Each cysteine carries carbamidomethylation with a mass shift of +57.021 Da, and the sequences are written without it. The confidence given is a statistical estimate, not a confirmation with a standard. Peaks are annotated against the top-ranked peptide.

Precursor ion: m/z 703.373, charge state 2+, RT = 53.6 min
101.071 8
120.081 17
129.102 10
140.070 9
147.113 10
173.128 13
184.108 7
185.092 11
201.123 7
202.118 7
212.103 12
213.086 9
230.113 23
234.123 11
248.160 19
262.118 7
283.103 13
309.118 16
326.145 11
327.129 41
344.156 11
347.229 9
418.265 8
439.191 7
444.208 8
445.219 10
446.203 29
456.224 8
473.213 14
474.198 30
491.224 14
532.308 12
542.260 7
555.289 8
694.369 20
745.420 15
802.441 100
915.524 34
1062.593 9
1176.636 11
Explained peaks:
101.071 → a1
120.081 → Imm-F
129.102 → y1-H2O
147.113 → y1
173.128 → VT-CO internal
201.123 → VT internal
202.118 → a2
212.103 → b2-H2O
213.086 → b2-NH3
230.113 → b2
234.123 → NF-CO internal
248.160 → y2
262.118 → NF internal
326.145 → b3-H2O
327.129 → b3-NH3
344.156 → b3
347.229 → y3
418.265 → y4
473.213 → b4-H2O
474.198 → b4-NH3
491.224 → b4
532.308 → y5
694.369 → parent-H2O^2
745.420 → y8
802.441 → y9
915.524 → y10
1062.593 → y11
1176.636 → y12
First choice: QTNFIGGGVNAVTK (prob. 0.99)
Calculated mass: 1404.7361 Da; Share of listed intensity explained: 79%; Bond coverage: 10 of 13; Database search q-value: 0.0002; From protein: OmpA-related protein (PBR_2166, D8DWT8); Protein positions: 221-234; Taxon: Segatella baroniae; Measured neutral mass: 1404.731 Da

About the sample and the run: Organism of origin: Segatella baroniae B14. Experimental condition: strain: B14; material: cells; medium: M2-B. The peptides come from proteins digested with trypsin. Fragmentation: HCD; instrument: Q Exactive HF.